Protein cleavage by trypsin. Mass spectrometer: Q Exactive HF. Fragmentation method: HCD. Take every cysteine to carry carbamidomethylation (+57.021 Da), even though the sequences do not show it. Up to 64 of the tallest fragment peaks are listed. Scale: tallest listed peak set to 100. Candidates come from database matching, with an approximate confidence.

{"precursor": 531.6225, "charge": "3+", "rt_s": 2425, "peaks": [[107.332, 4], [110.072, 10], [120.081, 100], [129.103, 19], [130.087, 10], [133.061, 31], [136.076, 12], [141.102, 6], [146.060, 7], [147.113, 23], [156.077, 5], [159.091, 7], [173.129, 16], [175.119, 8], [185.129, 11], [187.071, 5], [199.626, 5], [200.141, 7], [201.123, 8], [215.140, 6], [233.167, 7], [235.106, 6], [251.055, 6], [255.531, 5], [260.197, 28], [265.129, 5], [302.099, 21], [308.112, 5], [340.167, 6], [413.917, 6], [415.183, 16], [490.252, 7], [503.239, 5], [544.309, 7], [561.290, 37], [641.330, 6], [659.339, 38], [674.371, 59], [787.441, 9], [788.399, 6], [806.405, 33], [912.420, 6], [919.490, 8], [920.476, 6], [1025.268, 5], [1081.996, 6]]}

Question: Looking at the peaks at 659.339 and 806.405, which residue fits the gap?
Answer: A difference of 147.066 is observed; it matches phenylalanine (F), residue mass 147.068.

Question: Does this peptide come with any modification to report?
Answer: No, there is none to report.

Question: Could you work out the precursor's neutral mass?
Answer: The expression (m/z − 1.00728) × 3 evaluates to 1591.846 Da.

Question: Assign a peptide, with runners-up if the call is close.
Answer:
1. KATTAADFIIADDLK	0.99

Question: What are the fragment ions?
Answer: 120.08: immonium F, 129.10: y1-18, 130.09: y1-17, 147.11: y1, 185.13: internal IA, 187.07: internal AD, 200.14: b2, 260.20: y2, 302.10: internal ADD, 415.18: internal IADD, 490.25: y4, 544.31: b6, 561.29: y5, 641.33: b7-18, 659.34: b7, 674.37: y6, 788.40: b8-18, 806.41: b8, 919.49: b9

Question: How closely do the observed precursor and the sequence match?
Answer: The m/z should be 531.6225 in theory, so the error is 0.0 ppm.

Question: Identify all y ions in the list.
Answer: y1, y2, y4, y5 and y6.

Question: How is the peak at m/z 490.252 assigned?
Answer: That's y4 at m/z 490.252, in other words the last 4 residues (DDLK), charge 1+.